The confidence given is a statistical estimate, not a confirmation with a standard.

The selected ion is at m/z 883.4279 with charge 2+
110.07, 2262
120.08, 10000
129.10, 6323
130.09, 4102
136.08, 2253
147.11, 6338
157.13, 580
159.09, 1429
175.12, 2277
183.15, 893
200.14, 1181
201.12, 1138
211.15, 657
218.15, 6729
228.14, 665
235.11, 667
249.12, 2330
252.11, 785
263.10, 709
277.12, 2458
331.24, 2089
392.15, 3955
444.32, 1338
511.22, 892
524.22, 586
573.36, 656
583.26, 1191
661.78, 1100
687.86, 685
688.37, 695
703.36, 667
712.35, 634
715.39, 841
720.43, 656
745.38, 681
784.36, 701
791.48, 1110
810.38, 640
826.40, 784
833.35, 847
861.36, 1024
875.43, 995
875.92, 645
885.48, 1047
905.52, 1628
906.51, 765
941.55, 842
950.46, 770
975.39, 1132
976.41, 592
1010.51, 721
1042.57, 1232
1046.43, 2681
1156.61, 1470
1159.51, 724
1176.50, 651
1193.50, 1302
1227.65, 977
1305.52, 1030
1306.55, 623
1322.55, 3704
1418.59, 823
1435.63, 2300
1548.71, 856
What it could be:
1. FEDFANHNAFELLAK (prob. 99%)
PTMs: none | Error: -3.3 ppm | Explained intensity: 76% | Cleavages seen: 13 of 14 | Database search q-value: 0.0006 | Neutral mass: 1764.841 Da | Peptide ends: one end was not made by the enzyme | Residues whose order the peaks leave open: F1-E2
Labelled peaks:
y1 147.11
y2 218.15
y3 331.24
y4 444.32
y5 573.36
y6 720.43
y7 791.48
y8 905.52
y9 1042.57
y10 1156.61
y11 1227.65
y12++ 687.86
y13++ 745.38
b2 277.12
b3 392.15
b7 861.36
b8 975.39
b9 1046.43
b10 1193.50
b11 1322.55
b11++ 661.78
b12 1435.63
b13 1548.71
b14++ 810.38
y1-H2O 129.10
y1-NH3 130.09
y2-H2O 200.14
y2-NH3 201.12
b11-NH3 1305.52
b12-NH3 1418.59
a2 249.12
internal DF-CO 235.11
internal NH 252.11
internal DF 263.10
immonium H 110.07
immonium F 120.08
y12++ isotope 688.37

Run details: Digestion protease: trypsin. MS2 fragmentation method: HCD.